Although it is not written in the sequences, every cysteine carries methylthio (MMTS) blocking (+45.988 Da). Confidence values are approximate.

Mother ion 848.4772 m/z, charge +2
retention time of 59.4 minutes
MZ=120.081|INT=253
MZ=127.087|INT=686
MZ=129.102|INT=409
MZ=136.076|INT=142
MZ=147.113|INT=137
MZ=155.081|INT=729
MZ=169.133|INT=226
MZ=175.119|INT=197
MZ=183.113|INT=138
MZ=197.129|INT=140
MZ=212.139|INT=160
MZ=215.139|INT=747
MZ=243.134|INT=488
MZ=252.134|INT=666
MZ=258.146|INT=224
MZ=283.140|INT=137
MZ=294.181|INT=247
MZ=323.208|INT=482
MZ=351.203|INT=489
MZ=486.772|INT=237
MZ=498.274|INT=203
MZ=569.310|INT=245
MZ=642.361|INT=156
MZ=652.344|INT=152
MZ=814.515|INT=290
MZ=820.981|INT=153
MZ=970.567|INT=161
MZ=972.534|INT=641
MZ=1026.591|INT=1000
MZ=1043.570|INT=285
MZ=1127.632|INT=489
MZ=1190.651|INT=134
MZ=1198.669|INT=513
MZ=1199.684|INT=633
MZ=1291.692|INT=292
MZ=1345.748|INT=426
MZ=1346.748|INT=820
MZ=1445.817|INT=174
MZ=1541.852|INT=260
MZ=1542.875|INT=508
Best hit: GPPVFATPDTILVVNR (98%)
Modified residues: none; Chemical formula: C78H126N20O22; Intensity explained: 58%; Cleavages seen: 8 of 15; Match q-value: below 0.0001; Protein match: Basement membrane-specific heparan sulfate proteoglycan core protein (LOC103509453, A0A3Q0ITJ2); Residues: 226-241; Taxon: Diaphorina citri; Precursor neutral mass: 1694.940 Da; Stretches of unproven order: G1-P2, P8-D9, T10-N15
Annotation:
F immonium: 120.081
a2: 127.087
b2: 155.081
int PV-CO: 169.133
y1: 175.119
int PV: 197.129
int TI: 215.139
b3: 252.134
int PPV: 294.181
a4: 323.208
b4: 351.203
b5: 498.274
b6: 569.310
b7-H2O: 652.344
y7: 814.515
y9: 1026.591
y10: 1127.632
y11: 1198.669
y12: 1345.748
y14: 1541.852

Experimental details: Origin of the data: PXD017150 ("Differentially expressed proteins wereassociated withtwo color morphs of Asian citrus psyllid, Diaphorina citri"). Material from Diaphorina citri was analysed. The proteins underwent trypsin digestion. Recorded on Q Exactive.